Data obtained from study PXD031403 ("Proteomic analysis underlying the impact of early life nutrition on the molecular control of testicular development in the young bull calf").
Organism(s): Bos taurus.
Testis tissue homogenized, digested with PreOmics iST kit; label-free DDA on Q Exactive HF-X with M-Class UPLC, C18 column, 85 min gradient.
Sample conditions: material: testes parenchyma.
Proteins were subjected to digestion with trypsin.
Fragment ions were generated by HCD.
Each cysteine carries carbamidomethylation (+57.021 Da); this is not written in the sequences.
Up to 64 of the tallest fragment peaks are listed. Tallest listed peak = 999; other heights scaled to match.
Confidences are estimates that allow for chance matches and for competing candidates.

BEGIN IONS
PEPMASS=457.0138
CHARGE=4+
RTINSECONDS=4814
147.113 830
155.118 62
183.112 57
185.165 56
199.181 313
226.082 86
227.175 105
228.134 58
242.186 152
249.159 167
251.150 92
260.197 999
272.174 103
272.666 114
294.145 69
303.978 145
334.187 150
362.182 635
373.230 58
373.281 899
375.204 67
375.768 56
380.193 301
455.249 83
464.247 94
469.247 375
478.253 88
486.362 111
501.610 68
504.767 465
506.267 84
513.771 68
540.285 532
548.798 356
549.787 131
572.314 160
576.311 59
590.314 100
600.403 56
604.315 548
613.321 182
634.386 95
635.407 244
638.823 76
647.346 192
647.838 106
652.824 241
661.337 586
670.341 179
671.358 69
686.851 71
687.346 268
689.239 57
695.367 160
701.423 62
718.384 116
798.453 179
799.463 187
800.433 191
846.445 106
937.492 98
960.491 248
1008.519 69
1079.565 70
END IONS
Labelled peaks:
147.113: y1
260.197: y2
373.281: y3
486.362: y4
600.403: y5
380.193: b3
478.253: b8++
513.771: b9++
613.321: b11++
670.341: b12++
242.186: y2-H2O
362.182: b3-H2O
572.314: b5-H2O
687.346: b6-H2O
800.433: b7-H2O
937.492: b8-H2O
469.247: b8-H2O++
1008.519: b9-H2O
504.767: b9-H2O++
1079.565: b10-H2O
540.285: b10-H2O++
604.315: b11-H2O++
661.337: b12-H2O++
199.181: internal II-CO
227.175: internal II
228.134: internal NI
251.150: internal LH
576.311: internal PLDLH
647.346: internal PLDLHA
Assignment: ELHPLDLHAAQNIILK (99%)
PTMs: none
Cleavages seen: 8 of 15
Species: Bos taurus
Residues whose order the peaks leave open: E1-H3, P4-H8, A10-Q11